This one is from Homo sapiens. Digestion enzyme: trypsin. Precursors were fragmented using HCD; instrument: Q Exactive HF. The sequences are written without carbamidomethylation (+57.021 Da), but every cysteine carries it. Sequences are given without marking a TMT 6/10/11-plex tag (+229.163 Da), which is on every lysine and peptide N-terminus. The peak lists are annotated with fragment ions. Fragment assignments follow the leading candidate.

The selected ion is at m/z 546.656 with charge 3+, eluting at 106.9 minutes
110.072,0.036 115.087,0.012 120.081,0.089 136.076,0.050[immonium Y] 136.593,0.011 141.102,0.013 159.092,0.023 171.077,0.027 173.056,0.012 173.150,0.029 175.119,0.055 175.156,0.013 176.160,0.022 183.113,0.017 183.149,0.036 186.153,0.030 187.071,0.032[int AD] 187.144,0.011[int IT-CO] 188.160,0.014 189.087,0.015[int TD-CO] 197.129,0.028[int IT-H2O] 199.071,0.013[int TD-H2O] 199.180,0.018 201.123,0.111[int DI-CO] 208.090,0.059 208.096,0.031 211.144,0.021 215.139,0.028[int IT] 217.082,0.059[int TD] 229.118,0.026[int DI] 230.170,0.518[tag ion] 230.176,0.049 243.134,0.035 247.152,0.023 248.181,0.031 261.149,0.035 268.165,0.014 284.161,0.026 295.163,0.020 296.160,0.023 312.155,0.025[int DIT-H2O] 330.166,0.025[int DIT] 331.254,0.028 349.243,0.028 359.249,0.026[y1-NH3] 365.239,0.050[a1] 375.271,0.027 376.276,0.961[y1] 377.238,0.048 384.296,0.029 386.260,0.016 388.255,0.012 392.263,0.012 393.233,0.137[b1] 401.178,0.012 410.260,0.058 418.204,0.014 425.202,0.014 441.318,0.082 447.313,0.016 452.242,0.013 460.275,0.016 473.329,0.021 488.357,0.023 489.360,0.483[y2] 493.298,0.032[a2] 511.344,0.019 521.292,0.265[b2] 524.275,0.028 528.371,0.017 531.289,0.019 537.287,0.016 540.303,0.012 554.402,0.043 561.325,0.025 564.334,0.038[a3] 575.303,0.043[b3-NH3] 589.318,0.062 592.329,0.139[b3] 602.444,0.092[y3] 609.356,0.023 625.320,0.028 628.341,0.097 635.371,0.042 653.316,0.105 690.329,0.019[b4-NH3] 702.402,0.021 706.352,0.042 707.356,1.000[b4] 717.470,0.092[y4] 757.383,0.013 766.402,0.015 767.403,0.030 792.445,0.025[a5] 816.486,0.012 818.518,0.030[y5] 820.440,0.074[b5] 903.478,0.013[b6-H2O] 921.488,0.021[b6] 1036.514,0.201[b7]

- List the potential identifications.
  #1 YQADITDLLK, probability 0.99

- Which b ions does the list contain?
  b1, b2, b3, b4, b5, b6 and b7.

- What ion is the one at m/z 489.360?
  Ion: y2. m/z: 489.360. Corresponds to the last 2 residues (LK), charge 1+.

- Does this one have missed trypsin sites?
  Count: 0.

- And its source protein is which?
  Metastasis-associated protein MTA1 (MTA1, Q13330), residues 173 to 182.